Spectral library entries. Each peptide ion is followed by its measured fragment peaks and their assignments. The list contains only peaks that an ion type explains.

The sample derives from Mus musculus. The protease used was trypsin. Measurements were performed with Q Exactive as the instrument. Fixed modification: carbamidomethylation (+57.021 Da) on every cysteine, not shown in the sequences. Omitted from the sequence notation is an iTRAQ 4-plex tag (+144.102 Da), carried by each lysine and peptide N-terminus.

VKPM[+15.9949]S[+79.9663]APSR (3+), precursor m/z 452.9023
112.087 20 immonium R-NH3
145.109 58 cleaved tag
158.092 32 y(1)-NH3
175.119 100 y(1)
180.105 10 y(3)++
216.181 26 a(1)
244.178 18 b(1)
258.690 42 b(2)++
342.178 19 y(3)-NH3
359.203 38 y(3)
380.734 14 b(4)++
415.245 15 b(5)-H3PO4++
420.245 37 parent-H3PO4+++
430.241 27 y(4)
450.765 13 b(6)-H3PO4++
499.262 40 y(5)-H3PO4
508.276 10 y(8)-H3PO4++
516.374 12 b(2)
646.294 29 y(6)-H3PO4
743.350 15 y(7)-H3PO4
Conf.: firm

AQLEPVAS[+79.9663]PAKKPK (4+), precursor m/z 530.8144
102.055 59 immonium E
145.108 22 cleaved tag
169.134 44 int. PV-CO
197.129 12 int. PV
216.146 13 b(1)
291.215 36 y(1)
344.206 66 b(2)
367.589 48 y(6)+++
388.268 39 y(2)
429.295 17 a(3)
457.290 83 b(3)
502.354 5 y(5)++
550.881 36 y(6)++
558.339 6 a(4)
585.391 30 y(7)-H3PO4++
586.332 100 b(4)
620.910 86 y(8)-H3PO4++
670.445 26 y(9)-H3PO4++
718.969 47 y(10)-H3PO4++
Conf.: firm

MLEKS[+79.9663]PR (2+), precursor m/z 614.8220
112.087 12 immonium R-NH3
145.109 27 cleaved tag
157.108 4 y(1)-H2O
158.093 4 y(1)-NH3
175.119 32 y(1)
248.155 12 a(1)
254.160 3 y(2)-H2O
255.145 3 y(2)-NH3
272.172 90 y(2)
276.149 13 b(1)
307.198 3 y(4)-H3PO4++
341.193 9 y(3)-H3PO4
347.182 2 y(4)-H2O++
389.234 4 b(2)
490.281 2 a(3)
518.274 12 b(3)
565.834 100 parent-H3PO4++
742.430 12 y(5)-H3PO4
790.475 6 b(4)
855.517 27 y(6)-H3PO4
859.496 23 b(5)-H3PO4
956.547 2 b(6)-H3PO4
Conf.: firm

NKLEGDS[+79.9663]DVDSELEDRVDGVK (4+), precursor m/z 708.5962
102.055 22 immonium E
145.109 34 cleaved tag
259.152 9 b(1)
266.178 22 b(2)++
291.215 100 y(1)
322.721 28 b(3)++
387.242 87 b(4)++
390.284 11 y(2)
409.255 50 y(6)++
415.752 10 b(5)++
447.305 89 y(3)
466.767 34 y(7)++
473.266 71 b(6)++
507.774 7 b(7)-H3PO4++
531.347 10 b(2)
562.334 22 y(4)
565.289 89 b(8)-H3PO4++
587.830 10 y(9)++
652.349 10 y(10)++
661.400 9 y(5)
672.336 26 b(10)-H3PO4++
672.840 28 b(10)-H3PO4++ isotope
684.103 44 parent-H3PO4++++
684.354 55 parent-H3PO4++++ isotope
684.604 45 parent-H3PO4++++ 2nd isotope
695.868 74 y(11)++
715.852 8 b(11)-H3PO4++
744.374 10 y(12)-H2O++
753.381 50 y(12)++
773.472 20 b(4)
802.914 28 y(13)++
803.416 34 y(13)++ isotope
894.934 23 y(15)-H3PO4++
934.925 8 y(15)-H2O++
Conf.: firm